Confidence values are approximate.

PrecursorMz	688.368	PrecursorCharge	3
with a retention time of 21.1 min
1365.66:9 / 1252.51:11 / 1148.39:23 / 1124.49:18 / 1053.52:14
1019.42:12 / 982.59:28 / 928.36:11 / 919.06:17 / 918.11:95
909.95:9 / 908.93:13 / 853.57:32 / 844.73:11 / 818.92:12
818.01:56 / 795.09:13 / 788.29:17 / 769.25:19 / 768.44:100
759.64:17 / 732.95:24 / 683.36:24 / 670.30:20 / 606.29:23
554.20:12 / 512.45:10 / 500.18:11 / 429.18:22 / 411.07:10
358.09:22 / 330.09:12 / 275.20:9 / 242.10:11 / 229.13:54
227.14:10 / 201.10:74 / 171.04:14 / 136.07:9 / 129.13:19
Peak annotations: y2 +QK 275.20 | y7 788.29 | y9 +HQ 1053.52 | y10 +A 1124.49 | y11 +Q 1252.51 | y12 +L 1365.66 | y12++ 683.36 | y13++ +V 732.95 | y14++ +A 768.44 | y15++ +V 818.01 | y16++ +A 853.57 | y17++ +E 918.11 | y18++ +E 982.59 | b2 +VE 229.13 | b3 +E 358.09 | b4 +A 429.18 | y17-H2O++ 908.93 | b4-H2O 411.07 | a2 201.10 | a3 330.09 | a5 500.18 | a7 670.30 | y10-NH3++ or y10-H2O++ 554.20
Top hit: VEEAVAVLQAHQAKENAQK (99%)
Mods: none
Explained intensity: 74%
Cleavages seen: 12 of 18
Measured neutral mass: 2062.082 Da
Order taken from the database: H11-Q12, A13-A17, Q18-K19

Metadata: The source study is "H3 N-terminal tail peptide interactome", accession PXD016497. The biological source of the sample is Xenopus laevis. Sample details: material: egg extract; extract: biotinylated H3.3 N-terminal tail peptide pull-down, streptavidin beads. Proteolysis: trypsin. The peptide ions were fragmented by HCD; the mass spectrometer was Orbitrap Fusion. Low-resolution MS/MS; allow 0.5 m/z on fragment masses.